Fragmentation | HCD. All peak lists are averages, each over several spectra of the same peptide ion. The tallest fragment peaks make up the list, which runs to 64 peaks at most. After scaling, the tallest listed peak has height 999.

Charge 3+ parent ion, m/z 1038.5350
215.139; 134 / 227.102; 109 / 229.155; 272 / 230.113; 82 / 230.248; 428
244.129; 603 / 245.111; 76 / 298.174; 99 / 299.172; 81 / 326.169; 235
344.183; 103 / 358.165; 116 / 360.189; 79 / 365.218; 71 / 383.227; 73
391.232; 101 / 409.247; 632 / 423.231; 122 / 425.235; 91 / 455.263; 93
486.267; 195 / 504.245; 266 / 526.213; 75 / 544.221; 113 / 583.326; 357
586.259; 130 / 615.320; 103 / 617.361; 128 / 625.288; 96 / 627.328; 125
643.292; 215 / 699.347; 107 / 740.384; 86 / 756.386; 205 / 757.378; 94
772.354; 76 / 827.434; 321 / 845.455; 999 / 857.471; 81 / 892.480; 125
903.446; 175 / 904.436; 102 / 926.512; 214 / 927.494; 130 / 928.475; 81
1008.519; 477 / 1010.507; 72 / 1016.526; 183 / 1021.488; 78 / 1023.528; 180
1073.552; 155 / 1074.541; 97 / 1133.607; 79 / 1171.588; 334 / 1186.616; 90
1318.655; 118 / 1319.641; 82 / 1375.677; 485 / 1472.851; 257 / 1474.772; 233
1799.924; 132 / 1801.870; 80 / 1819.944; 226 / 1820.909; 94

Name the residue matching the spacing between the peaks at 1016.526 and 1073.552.
Subtraction gives 57.026, which matches the residue mass of glycine (G) (57.021).

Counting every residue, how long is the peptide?
Its length is 27 residues.

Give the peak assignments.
[(617.361, "y5"), (845.455, "y7"), (423.231, "y7²⁺"), (1008.519, "y8"), (1171.588, "y9"), (1318.655, "y10"), (1375.677, "y11"), (1474.772, "y12"), (1799.924, "y15"), (358.165, "b3"), (544.221, "b5"), (643.292, "b6"), (756.386, "b7"), (903.446, "b8"), (1016.526, "b9"), (1073.552, "b10"), (1186.616, "b11"), (827.434, "y7-H2O"), (526.213, "b5-H2O"), (625.288, "b6-H2O"), (230.113, "internal TQ"), (299.172, "internal GIQ"), (326.169, "internal PDI"), (425.235, "internal PDIV"), (586.259, "internal PMTQQ"), (699.347, "internal PMTQQI"), (757.378, "b7 13C"), (904.436, "b8 13C"), (1074.541, "b10 13C"), (1319.641, "y10 13C")]

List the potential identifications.
EDIGEVIFLGIQPDIVGFYYPMTQQIK
Est. probability: 99%
Next best: n/a

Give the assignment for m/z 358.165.
The peak at m/z 358.165 comes from b3, that is, the first 3 residues (EDI), charge 1+.

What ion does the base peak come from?
The ion y7 gives the peak at m/z 845.455; it corresponds to the last 7 residues (PMTQQIK), charge 1+.